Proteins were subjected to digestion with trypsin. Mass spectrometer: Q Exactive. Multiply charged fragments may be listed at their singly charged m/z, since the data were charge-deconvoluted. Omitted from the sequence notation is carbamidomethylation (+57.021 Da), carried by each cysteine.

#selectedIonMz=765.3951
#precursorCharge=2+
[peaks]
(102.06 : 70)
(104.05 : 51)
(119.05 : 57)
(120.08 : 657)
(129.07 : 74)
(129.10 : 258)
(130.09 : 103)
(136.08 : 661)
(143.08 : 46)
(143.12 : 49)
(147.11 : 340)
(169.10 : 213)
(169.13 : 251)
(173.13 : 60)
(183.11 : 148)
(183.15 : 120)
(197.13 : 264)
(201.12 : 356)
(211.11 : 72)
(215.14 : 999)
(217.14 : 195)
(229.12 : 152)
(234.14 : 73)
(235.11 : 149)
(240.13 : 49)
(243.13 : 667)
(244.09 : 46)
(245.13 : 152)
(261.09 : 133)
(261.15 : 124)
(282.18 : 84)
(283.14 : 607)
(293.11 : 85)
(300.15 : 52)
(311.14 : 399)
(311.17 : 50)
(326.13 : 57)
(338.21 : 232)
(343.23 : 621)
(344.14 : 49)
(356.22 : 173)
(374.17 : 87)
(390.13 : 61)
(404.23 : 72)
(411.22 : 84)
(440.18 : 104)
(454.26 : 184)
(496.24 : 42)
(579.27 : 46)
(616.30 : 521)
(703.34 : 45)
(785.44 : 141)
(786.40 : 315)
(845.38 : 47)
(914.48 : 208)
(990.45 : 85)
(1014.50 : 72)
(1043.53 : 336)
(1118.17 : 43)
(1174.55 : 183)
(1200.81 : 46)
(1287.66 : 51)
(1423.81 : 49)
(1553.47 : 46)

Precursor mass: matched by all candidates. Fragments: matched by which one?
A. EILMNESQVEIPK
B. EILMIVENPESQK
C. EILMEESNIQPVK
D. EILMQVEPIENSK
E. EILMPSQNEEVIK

C

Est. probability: 99%
Fragment annotation: 215.14 a2 | 243.13 b2 | 343.23 y3 | 616.30 b5 | 147.11 y1 | 1043.53 y9 | 197.13 int PV | 129.10 y1-H2O | 169.13 int PV-CO | 338.21 b3-H2O | 914.48 y8 | 217.14 int LM-CO | 454.26 y4-NH3 | 1174.55 y10 | 356.22 b3 | 245.13 int LM | 785.44 y7 | 261.09 int ME | 130.09 y1-NH3 | 374.17 int LME | 102.06 a1 | 390.13 int MEE | 104.05 immonium M | 1287.66 y11 | 579.27 y10-NH3^2